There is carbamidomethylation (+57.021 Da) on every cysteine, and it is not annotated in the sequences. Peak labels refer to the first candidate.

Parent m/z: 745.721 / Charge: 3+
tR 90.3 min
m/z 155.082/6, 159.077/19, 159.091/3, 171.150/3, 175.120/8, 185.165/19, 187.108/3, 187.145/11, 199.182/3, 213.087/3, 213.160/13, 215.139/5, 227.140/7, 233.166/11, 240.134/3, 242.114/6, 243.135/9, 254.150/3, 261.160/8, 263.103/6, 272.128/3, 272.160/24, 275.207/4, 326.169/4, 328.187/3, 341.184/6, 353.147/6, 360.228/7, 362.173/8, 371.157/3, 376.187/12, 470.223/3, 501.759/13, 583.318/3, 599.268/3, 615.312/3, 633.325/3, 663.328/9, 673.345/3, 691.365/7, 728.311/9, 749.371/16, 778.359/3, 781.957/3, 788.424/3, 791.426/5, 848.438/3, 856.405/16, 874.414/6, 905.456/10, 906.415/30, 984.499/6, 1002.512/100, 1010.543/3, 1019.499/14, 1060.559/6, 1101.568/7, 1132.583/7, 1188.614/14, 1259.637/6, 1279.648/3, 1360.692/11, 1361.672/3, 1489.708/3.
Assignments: 155.082 (internal PG), 159.077 (b2), 185.165 (internal VI-28), 187.108 (internal SV), 213.160 (internal VI), 215.139 (internal IE-28), 233.166 (internal LF-28), 243.135 (internal IE), 254.150 (b3-18), 261.160 (internal LF), 263.103 (internal FD), 272.160 (b3), 275.207 (y2), 328.187 (internal DVI), 341.184 (internal SVPG), 362.173 (internal FDV), 376.187 (internal LFD), 470.223 (internal PGVSE), 501.759 (y9^2+), 599.268 (internal PGVSEE), 615.312 (b6-18), 633.325 (b6), 749.371 (y6), 848.438 (y7), 905.456 (y8), 984.499 (y9-18), 1002.512 (y9), 1101.568 (y10), 1188.614 (y11), 1259.637 (y12), 1360.692 (y13)
Proposed sequence: SALFDVIETASVPGVSEEEKK
Match confidence: 99%
Could also be: none
Modifications: none
Theoretical neutral mass: 2234.1318 Da
Intensity explained: 63%
Protein match: NADH:ubiquinone reductase (non-electrogenic) (BN1205_039320, A0A0F7UUH3)
Residues: 241-261
Measured neutral mass: 2234.141 Da
Order not shown by the fragments: S1-A2, F4-V6, I7-E8, S16-E19

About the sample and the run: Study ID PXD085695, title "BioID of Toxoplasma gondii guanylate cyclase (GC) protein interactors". Sample: Toxoplasma gondii RH. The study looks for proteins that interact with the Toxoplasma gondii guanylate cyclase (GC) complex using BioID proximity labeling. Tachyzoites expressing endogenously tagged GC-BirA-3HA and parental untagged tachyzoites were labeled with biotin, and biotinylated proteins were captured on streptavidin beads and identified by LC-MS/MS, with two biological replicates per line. Sample conditions: strain: RH; material: tachyzoites (purified from human foreskin fibroblasts); treatment: biotin 160 µM; time: 18 h; medium: D10 medium on human foreskin fibroblasts; extract: streptavidin pull-down of biotinylated proteins, on-bead trypsin digest. Enzymatic digestion was performed using trypsin. Source instrument: Q Exactive.